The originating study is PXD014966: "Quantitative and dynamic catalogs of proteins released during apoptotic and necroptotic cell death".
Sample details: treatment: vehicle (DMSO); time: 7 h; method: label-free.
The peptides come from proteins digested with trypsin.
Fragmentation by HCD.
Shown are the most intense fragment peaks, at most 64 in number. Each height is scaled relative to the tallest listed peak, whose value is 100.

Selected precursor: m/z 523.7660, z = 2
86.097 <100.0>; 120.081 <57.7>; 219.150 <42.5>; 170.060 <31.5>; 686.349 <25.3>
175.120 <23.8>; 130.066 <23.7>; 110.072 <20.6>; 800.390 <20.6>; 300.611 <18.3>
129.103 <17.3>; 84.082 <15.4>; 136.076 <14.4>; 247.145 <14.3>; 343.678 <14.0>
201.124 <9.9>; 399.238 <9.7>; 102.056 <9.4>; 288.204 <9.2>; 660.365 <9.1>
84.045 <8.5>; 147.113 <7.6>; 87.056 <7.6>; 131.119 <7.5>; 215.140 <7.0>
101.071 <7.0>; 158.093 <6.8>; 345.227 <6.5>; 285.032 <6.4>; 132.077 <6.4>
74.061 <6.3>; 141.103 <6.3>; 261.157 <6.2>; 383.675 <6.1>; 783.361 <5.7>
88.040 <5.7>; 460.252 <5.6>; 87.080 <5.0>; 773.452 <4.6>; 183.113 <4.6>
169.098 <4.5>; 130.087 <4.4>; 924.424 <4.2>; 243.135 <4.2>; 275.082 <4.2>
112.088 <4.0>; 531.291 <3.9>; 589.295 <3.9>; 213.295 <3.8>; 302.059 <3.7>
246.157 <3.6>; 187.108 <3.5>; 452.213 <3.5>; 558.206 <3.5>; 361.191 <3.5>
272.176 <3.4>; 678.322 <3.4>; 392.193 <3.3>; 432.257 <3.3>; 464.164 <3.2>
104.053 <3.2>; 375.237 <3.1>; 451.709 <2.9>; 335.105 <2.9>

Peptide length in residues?
The peptide is 9 residues long.

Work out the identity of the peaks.
84.045 -> Imm-E-H2O, 87.056 -> Imm-N, 88.040 -> Imm-D, 102.056 -> Imm-E, 112.088 -> Imm-R-NH3, 120.081 -> Imm-F, 158.093 -> y1-NH3, 175.120 -> y1, 219.150 -> a2, 246.157 -> y2, 247.145 -> b2, 343.678 -> y6²⁺, 345.227 -> y3, 361.191 -> b3, 460.252 -> y4, 589.295 -> y5, 686.349 -> y6, 783.361 -> b7-H2O, 800.390 -> y7

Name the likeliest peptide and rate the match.
FVNPEDVAR (confidence 99%)

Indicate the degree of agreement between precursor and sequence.
Expected m/z 523.7669; deviation -1.7 ppm.

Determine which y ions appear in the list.
y1, y2, y3, y4, y5, y6 and y7.